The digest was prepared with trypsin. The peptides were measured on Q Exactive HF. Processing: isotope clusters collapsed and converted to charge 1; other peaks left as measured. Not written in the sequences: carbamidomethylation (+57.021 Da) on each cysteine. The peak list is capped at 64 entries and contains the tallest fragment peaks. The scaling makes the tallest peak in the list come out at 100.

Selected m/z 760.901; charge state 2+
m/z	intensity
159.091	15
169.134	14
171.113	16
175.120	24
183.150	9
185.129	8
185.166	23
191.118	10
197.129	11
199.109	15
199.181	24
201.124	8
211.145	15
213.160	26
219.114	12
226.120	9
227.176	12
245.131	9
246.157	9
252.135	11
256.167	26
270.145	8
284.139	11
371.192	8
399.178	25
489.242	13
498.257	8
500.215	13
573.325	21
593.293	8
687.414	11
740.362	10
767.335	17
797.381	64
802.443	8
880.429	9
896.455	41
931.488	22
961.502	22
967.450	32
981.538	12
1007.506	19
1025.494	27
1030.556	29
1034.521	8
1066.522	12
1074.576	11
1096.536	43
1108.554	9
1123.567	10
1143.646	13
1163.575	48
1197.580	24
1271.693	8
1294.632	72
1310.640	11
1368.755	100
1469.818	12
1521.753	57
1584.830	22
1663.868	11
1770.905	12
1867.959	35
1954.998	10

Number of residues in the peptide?
14 residues in total.

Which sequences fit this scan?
{"LLPTAEVGFMGMVR": "99%"}

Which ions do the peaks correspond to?
  1294.632 y12
  797.381 y7
  1096.536 y10
  896.455 y8
  1025.494 y9
  175.120 y1
  199.181 a2
  1197.580 y11
  227.176 b2
  252.135 int(PTA-H2O)
  740.362 y6
  593.293 y5
  498.257 int(PTAEV)
  270.145 int(PTA)

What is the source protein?
Uracil phosphoribosyltransferase (upp, A0ABY3Z1E2), residues 140 to 153.